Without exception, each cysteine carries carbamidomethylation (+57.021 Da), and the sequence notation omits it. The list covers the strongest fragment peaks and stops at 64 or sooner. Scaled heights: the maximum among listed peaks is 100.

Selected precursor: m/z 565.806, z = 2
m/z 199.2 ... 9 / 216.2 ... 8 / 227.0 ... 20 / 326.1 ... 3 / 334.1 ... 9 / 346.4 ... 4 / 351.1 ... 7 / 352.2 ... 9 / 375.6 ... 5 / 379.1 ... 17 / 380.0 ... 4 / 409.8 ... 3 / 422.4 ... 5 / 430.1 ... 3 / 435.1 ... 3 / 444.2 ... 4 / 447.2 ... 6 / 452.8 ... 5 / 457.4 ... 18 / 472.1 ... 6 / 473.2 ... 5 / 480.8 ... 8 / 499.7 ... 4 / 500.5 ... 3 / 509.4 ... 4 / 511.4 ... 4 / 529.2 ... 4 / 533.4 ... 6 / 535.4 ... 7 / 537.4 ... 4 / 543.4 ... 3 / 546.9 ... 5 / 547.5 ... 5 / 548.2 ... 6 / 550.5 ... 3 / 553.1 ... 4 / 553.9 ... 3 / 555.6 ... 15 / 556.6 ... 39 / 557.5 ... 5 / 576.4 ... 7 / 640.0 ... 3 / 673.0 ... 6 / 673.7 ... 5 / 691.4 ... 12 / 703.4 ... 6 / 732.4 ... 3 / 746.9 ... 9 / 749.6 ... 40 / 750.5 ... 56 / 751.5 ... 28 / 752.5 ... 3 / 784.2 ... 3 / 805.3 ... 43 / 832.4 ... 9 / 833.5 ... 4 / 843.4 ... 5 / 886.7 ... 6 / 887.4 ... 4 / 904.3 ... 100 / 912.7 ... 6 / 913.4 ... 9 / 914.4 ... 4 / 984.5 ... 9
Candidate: ILVNDETQAK
Confidence: 99%
Not ruled out: none
Mods: none
Calculated mass: 1129.5979 Da
Intensity explained: 40%
Bonds covered: 7 of 9
From protein: Ketol-acid reductoisomerase (NADP(+)) (ilvC, A0A136WBH6)
Protein positions: 79-88
Neutral mass: 1129.597 Da
Specificity: one end was not made by the enzyme
Order taken from the database: T7-Q8
Fragment matches: y4 = 447.2; y5 = 576.4; y6 = 691.4; y7 = 805.3; y8 = 904.3; b2 = 227.0; b3 = 326.1; b8 = 913.4; b9 = 984.5; y8-NH3 = 887.4; b5-H2O = 537.4; a2 = 199.2; precursor-H2O++ = 556.6; b8 M+1 = 914.4

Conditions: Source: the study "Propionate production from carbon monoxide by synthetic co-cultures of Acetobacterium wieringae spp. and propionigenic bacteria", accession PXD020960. Species listed for the study: Acetobacterium wieringae and Anaerotignum neopropionicum DSM 3847. The sample: strain: Acetobacterium wieringae strain JM + Anaerotignum neopropionicum DSM 3847; material: cell pellet; treatment: carbon monoxide with 20 mM acetate; medium: basal medium with 1 mM formate, 0.1 g/L yeast extract, 20 mM acetate, CO/N2/CO2 (50:30:20) headspace; time: day 15; extract: SDS lysate, in-gel trypsin digest; fraction: gel slice 3. The digest was prepared with trypsin. Spectra were recorded on LTQ Orbitrap using CID fragmentation. MS2 resolution: low (0.5 m/z tolerance).